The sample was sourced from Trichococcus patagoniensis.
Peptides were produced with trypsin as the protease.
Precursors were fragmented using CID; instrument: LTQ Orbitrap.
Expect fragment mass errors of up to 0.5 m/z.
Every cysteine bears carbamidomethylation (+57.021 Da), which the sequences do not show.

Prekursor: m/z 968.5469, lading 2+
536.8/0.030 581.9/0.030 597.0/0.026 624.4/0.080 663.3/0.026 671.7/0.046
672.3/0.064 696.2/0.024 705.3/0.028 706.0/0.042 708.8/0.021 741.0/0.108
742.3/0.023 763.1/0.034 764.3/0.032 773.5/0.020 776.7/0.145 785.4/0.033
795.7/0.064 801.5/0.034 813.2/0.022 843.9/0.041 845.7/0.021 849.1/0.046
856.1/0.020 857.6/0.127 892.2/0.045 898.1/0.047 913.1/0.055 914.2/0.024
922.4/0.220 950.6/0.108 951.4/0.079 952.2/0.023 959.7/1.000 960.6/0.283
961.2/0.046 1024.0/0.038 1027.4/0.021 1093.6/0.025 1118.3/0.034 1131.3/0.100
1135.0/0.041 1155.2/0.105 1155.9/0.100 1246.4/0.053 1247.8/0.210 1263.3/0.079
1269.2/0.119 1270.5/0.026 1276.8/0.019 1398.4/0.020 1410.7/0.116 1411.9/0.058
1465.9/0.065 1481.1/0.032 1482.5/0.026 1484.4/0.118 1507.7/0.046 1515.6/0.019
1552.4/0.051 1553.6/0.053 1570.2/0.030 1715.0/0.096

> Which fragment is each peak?
672.3 = y(6), 741.0 = b(13)-H2O^2, 776.7 = b(14)-H2O^2, 785.4 = y(7), 856.1 = y(15)^2, 959.7 = precursor-H2O^2, 1027.4 = y(9), 1155.9 = y(10), 1247.8 = b(11)-NH3, 1410.7 = b(12)-NH3, 1715.0 = b(15)-H2O

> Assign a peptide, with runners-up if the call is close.
QPLISELKEIIYAAYKG
Certainty: 99%

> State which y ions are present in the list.
y6, y7, y9, y10 and y15.

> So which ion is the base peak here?
Peak at m/z 959.7, assigned precursor-H2O^2: the whole peptide after loss of water.

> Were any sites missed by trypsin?
n = 2; after K8 and K16.